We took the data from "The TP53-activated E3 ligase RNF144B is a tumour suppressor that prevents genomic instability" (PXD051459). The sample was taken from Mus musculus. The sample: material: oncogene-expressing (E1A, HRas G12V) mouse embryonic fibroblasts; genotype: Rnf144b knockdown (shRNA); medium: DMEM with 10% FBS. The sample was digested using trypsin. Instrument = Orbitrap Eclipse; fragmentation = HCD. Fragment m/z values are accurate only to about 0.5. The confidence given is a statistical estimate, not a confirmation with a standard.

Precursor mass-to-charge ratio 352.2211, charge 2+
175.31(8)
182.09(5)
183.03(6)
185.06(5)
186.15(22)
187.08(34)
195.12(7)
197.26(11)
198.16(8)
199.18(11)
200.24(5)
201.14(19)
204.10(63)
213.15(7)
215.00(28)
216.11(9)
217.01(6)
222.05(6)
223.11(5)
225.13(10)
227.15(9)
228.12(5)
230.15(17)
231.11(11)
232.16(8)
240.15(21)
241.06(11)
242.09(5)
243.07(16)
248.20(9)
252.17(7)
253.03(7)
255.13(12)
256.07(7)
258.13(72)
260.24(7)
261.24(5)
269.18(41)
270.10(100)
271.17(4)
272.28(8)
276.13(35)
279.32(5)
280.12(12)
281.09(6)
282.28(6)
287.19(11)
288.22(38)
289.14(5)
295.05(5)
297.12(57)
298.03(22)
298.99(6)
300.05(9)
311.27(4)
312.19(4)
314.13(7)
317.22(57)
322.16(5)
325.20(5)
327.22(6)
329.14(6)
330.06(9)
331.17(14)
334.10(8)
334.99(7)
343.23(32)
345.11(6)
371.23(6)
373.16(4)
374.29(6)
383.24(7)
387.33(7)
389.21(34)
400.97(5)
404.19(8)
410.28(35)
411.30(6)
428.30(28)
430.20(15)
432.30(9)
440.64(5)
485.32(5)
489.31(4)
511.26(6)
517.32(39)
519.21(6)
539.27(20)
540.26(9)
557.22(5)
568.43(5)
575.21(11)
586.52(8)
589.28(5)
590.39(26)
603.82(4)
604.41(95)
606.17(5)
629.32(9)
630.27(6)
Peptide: VSSLLGK
Match probability: 95%
Modifications: none
Elemental formula: C31H58N8O10
Error: +0.1 ppm
Bonds covered: 6 of 6
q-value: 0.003
Residues whose order the peaks leave open: none
Ions assigned:
ion	m/z
y2-H2O	186.15
b2	187.08
y2	204.10
y3	317.22
parent-H2O++	343.23
y4	430.20
y5	517.32
b6-H2O	539.27
b6-H2O isotope	540.26
b6	557.22
y6	604.41